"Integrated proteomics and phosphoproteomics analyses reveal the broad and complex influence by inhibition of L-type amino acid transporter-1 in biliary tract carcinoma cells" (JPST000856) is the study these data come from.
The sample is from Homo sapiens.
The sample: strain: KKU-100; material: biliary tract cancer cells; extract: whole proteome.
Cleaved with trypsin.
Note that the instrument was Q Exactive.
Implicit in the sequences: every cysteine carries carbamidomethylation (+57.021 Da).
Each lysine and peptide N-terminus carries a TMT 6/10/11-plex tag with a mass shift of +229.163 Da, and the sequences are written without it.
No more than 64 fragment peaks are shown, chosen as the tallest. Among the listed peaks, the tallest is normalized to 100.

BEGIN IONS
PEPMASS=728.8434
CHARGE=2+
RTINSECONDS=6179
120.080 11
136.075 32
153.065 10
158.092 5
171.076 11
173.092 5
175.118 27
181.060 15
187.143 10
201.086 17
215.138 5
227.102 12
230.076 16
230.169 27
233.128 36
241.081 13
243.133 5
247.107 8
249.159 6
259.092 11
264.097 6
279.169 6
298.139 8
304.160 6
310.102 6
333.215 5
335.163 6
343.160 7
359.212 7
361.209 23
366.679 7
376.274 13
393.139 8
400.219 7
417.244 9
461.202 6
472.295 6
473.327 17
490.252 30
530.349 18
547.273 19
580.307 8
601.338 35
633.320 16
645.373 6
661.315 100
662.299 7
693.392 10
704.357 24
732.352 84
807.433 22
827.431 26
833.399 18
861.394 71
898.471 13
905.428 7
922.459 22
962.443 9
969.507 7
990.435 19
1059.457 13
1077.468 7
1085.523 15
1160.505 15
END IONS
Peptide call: MEGNAEESTLF, probability 0.99
Modified residues: only the fixed ones
Monoisotopic mass: 1455.6755 Da
Share of listed intensity explained: 47%
Backbone bonds with an ion: 9 of 10
Order not fixed by the main ion series: L10-F11
Marked peaks: 120.080 imm(F), 230.169 cleaved tag, 279.169 y2, 333.215 a1, 361.209 b1, 490.252 b2, 547.273 b3, 633.320 a4, 661.315 b4, 704.357 a5, 732.352 b5, 833.399 a6, 861.394 b6, 962.443 a7, 990.435 b7, 1059.457 b8-H2O, 1077.468 b8, 1160.505 b9-H2O